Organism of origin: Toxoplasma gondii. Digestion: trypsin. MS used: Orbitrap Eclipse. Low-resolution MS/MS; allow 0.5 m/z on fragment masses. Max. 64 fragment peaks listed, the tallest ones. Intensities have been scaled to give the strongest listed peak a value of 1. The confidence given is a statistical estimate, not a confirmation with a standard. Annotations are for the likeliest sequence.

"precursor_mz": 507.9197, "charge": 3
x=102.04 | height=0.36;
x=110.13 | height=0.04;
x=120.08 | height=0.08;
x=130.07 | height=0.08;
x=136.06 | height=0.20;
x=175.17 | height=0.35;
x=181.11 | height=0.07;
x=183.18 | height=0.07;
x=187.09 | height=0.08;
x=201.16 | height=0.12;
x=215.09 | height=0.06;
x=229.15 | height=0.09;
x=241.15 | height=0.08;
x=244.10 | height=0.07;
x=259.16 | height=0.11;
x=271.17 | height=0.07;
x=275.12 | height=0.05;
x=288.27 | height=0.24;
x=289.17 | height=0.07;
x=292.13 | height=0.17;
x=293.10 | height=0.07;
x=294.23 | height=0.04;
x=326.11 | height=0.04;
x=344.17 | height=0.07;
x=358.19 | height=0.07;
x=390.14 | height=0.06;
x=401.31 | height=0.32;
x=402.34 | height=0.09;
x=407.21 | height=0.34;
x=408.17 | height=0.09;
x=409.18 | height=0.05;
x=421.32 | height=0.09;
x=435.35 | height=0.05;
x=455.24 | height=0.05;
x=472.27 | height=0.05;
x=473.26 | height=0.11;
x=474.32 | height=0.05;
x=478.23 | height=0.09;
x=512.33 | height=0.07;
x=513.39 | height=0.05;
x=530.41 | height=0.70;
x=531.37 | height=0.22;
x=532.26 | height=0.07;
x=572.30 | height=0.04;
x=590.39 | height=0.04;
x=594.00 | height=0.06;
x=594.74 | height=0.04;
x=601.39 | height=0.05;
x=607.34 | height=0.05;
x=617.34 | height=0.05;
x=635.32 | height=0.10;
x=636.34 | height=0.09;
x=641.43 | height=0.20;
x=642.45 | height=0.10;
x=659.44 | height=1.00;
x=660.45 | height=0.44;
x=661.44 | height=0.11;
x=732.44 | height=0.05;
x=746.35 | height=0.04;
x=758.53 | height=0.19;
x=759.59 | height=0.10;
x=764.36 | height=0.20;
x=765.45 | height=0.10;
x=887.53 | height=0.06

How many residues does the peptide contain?
A total of 12 residues.

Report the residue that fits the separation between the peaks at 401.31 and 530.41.
The two peaks differ by 129.10; this matches glutamate (E), residue mass 129.04.

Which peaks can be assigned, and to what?
y1 175.17, y2 288.27, y3 401.31, y3++ 201.16, y4 530.41, y5 659.44, y6 758.53, y7 887.53, b2 292.13, b3 407.21, b5 635.32, b6 764.36, y4-H2O 512.33, y5-H2O 641.43, b2-NH3 275.12, b3-NH3 390.14, b5-H2O 617.34, b6-H2O 746.35, immonium Y 136.06, y3 iso1 402.34, b3 iso1 408.17, y4 iso1 531.37, y5 iso1 660.45, y6 iso1 759.59, b6 iso1 765.45

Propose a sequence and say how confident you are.
YQDVEEVEEIIR, probability 99%

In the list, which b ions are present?
b2, b3, b5 and b6.

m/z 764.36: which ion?
You are looking at b6 at m/z 764.36, which corresponds to the first 6 residues (YQDVEE), charge 1+.

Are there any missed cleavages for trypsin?
None present.